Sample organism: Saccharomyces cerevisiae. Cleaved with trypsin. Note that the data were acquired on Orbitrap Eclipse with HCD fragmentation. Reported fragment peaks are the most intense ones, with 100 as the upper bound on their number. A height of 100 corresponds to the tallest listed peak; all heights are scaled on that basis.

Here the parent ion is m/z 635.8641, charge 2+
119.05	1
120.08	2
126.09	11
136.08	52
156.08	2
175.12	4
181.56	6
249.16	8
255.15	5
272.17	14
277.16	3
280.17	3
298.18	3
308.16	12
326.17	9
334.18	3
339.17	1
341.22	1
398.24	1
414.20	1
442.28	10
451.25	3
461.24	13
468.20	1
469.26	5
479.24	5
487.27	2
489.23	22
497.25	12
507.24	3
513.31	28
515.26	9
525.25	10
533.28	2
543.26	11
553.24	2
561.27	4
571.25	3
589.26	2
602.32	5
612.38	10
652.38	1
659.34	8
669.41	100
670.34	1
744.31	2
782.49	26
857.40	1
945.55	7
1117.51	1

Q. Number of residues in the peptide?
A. The peptide has 11 residues.

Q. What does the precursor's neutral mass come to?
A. Using (m/z − 1.00728) × 2, the mass is 1269.714 Da.

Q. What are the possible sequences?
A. (-17.03)-QTIYLGVAK(+42.01)PR, 0.99

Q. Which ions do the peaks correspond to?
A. 126.09 -> K(ac)-NH3 immonium; 136.08 -> Y immonium; 175.12 -> y1; 249.16 -> IY-CO internal; 255.15 -> y2-NH3; 272.17 -> y2; 277.16 -> IY internal; 298.18 -> a3; 308.16 -> b3-H2O; 326.17 -> b3; 334.18 -> YLG internal; 341.22 -> VAK(+42.01) internal; 398.24 -> GVAK(+42.01) internal; 442.28 -> y3; 461.24 -> a4; 489.23 -> b4; 513.31 -> y4; 602.32 -> b5; 612.38 -> y5; 652.38 -> y6-NH3; 659.34 -> b6; 669.41 -> y6; 782.49 -> y7; 945.55 -> y8

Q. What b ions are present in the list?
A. b3, b4, b5 and b6.

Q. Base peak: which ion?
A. You are looking at y6 at m/z 669.41, which corresponds to the last 6 residues (GVAKPR), charge 1+.